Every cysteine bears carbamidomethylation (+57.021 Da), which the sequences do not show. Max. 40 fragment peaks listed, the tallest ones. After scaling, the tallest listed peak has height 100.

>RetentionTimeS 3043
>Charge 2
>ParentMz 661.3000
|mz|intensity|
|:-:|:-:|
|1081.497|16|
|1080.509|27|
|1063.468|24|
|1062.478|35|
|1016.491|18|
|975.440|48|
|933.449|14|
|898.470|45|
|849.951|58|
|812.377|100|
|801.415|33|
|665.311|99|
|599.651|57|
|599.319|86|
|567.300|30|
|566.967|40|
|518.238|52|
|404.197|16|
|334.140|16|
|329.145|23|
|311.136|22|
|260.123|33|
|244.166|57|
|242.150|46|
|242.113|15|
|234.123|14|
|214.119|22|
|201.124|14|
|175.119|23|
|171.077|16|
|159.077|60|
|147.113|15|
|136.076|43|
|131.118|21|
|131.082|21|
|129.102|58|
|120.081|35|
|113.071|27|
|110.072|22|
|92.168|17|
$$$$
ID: TGTSYFFGGCPK
P(correct): 0.99
Modified residues: only the fixed ones | Molecular formula: C60H84N14O18S | Theoretical neutral mass: 1320.5809 Da | Precursor error: +3.5 ppm | Intensity explained: 50% | Backbone bonds with an ion: 9 of 11 | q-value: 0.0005
What each peak is: 120.081 -> imm(F), 129.102 -> y1-H2O, 131.082 -> a2, 136.076 -> imm(Y), 147.113 -> y1, 159.077 -> b2, 242.113 -> b3-H2O, 244.166 -> y2, 260.123 -> b3, 329.145 -> b4-H2O, 404.197 -> y3, 518.238 -> y5, 665.311 -> y6, 812.377 -> y7, 975.440 -> y8, 1062.478 -> y9

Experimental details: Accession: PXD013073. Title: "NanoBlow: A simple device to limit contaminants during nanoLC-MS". The specimen is from Mus musculus. Sample conditions: material: brain tryptic digest; dose: 100 ng peptide injected. Proteins were subjected to digestion with trypsin. Spectra were acquired by HCD fragmentation; the instrument was Q Exactive.